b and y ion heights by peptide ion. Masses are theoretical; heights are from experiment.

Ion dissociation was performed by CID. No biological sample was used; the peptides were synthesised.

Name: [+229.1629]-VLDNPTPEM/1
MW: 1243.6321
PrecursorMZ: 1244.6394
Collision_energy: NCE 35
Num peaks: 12
376.154 3 y3
442.323 11 b2
557.350 100 b3
574.254 4 y5
671.393 69 b4
688.297 5 y6
768.445 16 b5
803.324 2 y7
869.493 94 b6
916.408 4 y8
966.546 3 b7
1095.588 55 b8

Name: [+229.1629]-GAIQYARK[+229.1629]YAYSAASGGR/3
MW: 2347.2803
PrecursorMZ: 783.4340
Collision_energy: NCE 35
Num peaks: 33
287.192 7 b1
358.229 12 b2
376.194 5 y4
447.231 5 y5
471.313 10 b3
495.290 2 b7++
518.268 7 y6
599.371 17 b4
605.300 12 y7
673.919 15 b8++
680.365 10 y11++
755.451 41 b9++
758.415 5 y12++
762.435 44 b5
768.363 29 y8
790.969 12 b10++
793.934 5 y13++
833.472 7 b6
839.401 20 y9
872.501 17 b11++
875.465 15 y14++
916.017 20 b12++
939.495 12 y15++
951.536 17 b13++
987.054 34 b14++
989.573 7 b7
996.037 24 y16++
1002.464 22 y10
1030.570 12 b15++
1031.555 17 y17++
1059.081 10 b16++
1087.592 100 b17++
1359.722 7 y11

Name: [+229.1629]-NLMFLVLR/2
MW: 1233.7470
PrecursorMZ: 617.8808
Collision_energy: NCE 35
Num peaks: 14
175.119 7 y1
288.203 5 y2
344.213 33 b1
387.271 7 y3
457.297 28 b2
500.355 9 y4
588.338 41 b3
647.424 21 y5
735.406 66 b4
778.464 41 y6
848.490 93 b5
891.548 39 y7
947.559 100 b6
1060.643 41 b7

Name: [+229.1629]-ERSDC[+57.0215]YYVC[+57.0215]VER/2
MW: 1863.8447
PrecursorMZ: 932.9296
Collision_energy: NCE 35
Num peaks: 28
304.162 1 y2
359.213 4 b1
403.230 2 y3
494.731 2 y7++
515.314 6 b2
563.261 5 y4
602.346 7 b3
651.803 5 b8++
662.329 2 y5
675.776 1 y10++
717.373 87 b4
731.818 17 b9++
753.827 40 y11++
781.352 10 b10++
825.392 11 y6
845.874 23 b11++
877.404 4 b5
988.456 3 y7
1040.467 4 b6
1148.486 100 y8
1203.530 9 b7
1263.513 7 y9
1302.599 10 b8
1350.545 9 y10
1462.629 3 b9
1506.646 2 y11
1561.698 4 b10
1690.740 55 b11

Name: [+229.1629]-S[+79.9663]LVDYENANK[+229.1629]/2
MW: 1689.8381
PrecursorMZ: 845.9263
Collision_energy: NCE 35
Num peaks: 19
376.276 13 y1
397.169 11 b1
484.256 2 y6++
490.319 10 y2
510.253 3 b2
561.356 12 y3
609.321 23 b3
675.399 28 y4
724.348 49 b4
804.441 21 y5
887.411 8 b5
967.505 100 y6
1016.454 11 b6
1082.532 41 y7
1130.497 5 b7
1181.600 18 y8
1201.534 6 b8
1294.684 18 y9
1315.577 4 b9

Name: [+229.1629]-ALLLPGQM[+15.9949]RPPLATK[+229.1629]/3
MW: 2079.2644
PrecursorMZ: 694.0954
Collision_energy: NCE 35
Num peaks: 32
274.684 1 y3++
301.207 14 b1
331.226 3 y4++
376.276 25 y1
414.291 29 b2
428.279 19 y6++
477.323 11 y2
506.329 11 y7++
527.375 40 b3
548.361 13 y3
579.847 10 y8++
613.368 44 b9++
640.460 77 b4
643.876 17 y9++
661.445 31 y4
672.387 100 y10++
710.421 4 b11++
720.913 80 y11++
737.512 4 b5
758.497 9 y5
766.963 3 b12++
777.455 32 y12++
794.534 5 b6
802.481 27 b13++
833.997 26 y13++
853.005 12 b14++
855.550 46 y6
890.539 28 y14++
922.592 6 b7
1011.651 5 y7
1069.628 1 b8
1158.687 5 y8

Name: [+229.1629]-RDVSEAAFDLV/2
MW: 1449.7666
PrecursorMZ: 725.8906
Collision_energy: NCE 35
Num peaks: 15
408.724 3 b5++
444.243 2 b6++
479.761 5 b7++
501.298 3 b2
553.296 5 b8++
600.367 1 b3
610.809 100 b9++
635.340 2 y6
667.351 51 b10++
687.399 2 b4
816.441 2 b5
887.478 3 b6
958.516 4 b7
1105.584 1 b8
1220.611 3 b9

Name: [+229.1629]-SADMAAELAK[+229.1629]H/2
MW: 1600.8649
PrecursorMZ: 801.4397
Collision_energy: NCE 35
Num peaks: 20
317.202 2 b1
388.239 3 b2
503.266 32 b3
513.335 6 y2
584.372 8 y3
634.307 7 b4
697.456 10 y4
705.344 10 b5
723.905 100 b10++
776.381 8 b6
826.498 5 y5
897.536 8 y6
905.424 16 b7
968.573 6 y7
1018.508 9 b8
1089.545 9 b9
1099.613 26 y8
1214.640 3 y9
1285.677 2 y10
1446.803 6 b10

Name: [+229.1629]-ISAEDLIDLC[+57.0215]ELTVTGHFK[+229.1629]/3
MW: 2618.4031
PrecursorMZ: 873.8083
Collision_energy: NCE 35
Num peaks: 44
262.176 1 y2++
330.705 11 y3++
343.254 12 b1
359.216 6 y4++
376.276 36 y1
409.740 7 y5++
430.286 10 b2
459.274 5 y6++
501.323 4 b3
509.798 6 y7++
523.344 47 y2
566.340 12 y8++
630.366 13 b4
660.403 33 y3
710.876 10 y10++
717.424 59 y4
745.393 39 b5
767.418 24 y11++
818.472 100 y5
824.932 12 y12++
858.477 55 b6
881.474 2 y13++
917.541 31 y6
938.016 14 y14++
971.561 51 b7
995.529 6 y15++
1018.588 34 y7
1049.040 10 b17++
1060.051 4 y16++
1086.588 51 b8
1095.569 4 y17++
1122.575 32 b18++
1131.672 18 y8
1139.085 9 y18++
1199.672 36 b9
1260.715 7 y9
1359.703 10 b10
1420.746 5 y10
1488.745 10 b11
1533.830 2 y11
1601.829 6 b12
1648.857 2 y12
1702.877 2 b13
1902.993 2 b15

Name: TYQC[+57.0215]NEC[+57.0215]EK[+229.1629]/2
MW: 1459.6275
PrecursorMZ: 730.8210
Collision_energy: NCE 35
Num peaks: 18
265.118 4 b2
376.276 45 y1
393.177 7 b3
454.721 3 y5++
505.318 26 y2
534.736 7 y6++
553.208 8 b4
598.766 100 y7++
665.349 66 y3
667.250 12 b5
680.297 15 y8++
794.392 24 y4
796.293 12 b6
908.435 34 y5
956.324 5 b7
1068.465 57 y6
1085.366 9 b8
1196.524 5 y7